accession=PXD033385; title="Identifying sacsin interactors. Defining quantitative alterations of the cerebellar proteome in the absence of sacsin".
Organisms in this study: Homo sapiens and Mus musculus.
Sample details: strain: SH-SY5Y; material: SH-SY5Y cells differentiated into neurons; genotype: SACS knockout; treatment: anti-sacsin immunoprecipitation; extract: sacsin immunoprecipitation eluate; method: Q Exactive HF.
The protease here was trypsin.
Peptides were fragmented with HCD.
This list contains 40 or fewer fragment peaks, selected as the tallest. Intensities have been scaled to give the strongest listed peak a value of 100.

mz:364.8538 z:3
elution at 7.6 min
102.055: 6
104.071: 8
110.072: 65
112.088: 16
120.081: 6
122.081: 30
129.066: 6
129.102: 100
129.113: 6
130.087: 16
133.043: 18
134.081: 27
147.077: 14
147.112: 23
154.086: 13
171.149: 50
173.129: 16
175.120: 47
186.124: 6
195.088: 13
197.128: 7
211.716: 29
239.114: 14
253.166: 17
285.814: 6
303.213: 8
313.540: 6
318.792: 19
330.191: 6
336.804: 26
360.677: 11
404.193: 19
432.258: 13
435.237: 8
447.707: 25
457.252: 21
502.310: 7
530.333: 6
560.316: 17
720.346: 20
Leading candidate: VVSSC(+57.02)QEKR
Match confidence: 0.99
Other possibilities: n/a
Mods: carbamidomethylation on C5
Calculated monoisotopic mass: 1091.5393 Da
Matched intensity: 33%
Backbone bonds with an ion: 7 of 8
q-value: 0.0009
Organism: Homo sapiens
Measured neutral mass: 1091.540 Da
Annotation: 171.149 is a2 | 175.120 is y1 | 447.707 is y7^2+ | 720.346 is y5 | 404.193 is y6^2+ | 133.043 is C(cam) immonium | 560.316 is y4 | 112.088 is R-NH3 immonium | 432.258 is y3 | 360.677 is y5^2+ | 303.213 is y2 | 129.113 is R immonium | 102.055 is E immonium